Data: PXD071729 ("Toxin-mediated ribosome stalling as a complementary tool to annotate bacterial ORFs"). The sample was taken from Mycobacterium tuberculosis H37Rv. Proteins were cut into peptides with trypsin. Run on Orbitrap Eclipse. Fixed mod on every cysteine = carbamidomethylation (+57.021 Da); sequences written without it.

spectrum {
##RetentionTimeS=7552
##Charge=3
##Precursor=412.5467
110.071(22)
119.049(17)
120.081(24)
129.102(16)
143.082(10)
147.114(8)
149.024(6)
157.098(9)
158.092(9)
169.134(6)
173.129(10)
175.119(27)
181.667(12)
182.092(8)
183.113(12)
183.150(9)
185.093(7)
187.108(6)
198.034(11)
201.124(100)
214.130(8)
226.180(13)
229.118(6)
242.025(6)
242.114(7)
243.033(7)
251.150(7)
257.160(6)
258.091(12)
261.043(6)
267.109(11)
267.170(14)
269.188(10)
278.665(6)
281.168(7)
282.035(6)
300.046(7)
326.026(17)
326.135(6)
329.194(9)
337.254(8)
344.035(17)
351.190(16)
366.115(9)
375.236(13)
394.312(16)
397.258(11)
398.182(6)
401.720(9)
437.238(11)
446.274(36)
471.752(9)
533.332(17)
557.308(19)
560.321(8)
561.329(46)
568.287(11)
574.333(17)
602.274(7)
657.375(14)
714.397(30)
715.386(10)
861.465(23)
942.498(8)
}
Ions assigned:
mz,ion
147.114,y1
397.258,y3
560.321,y4
657.375,y5
329.194,y5 2+
714.397,y6
861.465,y7
157.098,b2
129.102,a2
110.071,imm. H
120.081,imm. F
ID: VGSMFGPYHLK [high]
PTMs: none; Error: +1.1 ppm; Matched intensity: 20%; Cleavages seen: 7 of 10; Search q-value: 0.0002; From protein: Serine/threonine-protein kinase PknH (pknH, P9WI71); Residues: 9-19; Measured neutral mass: 1234.618 Da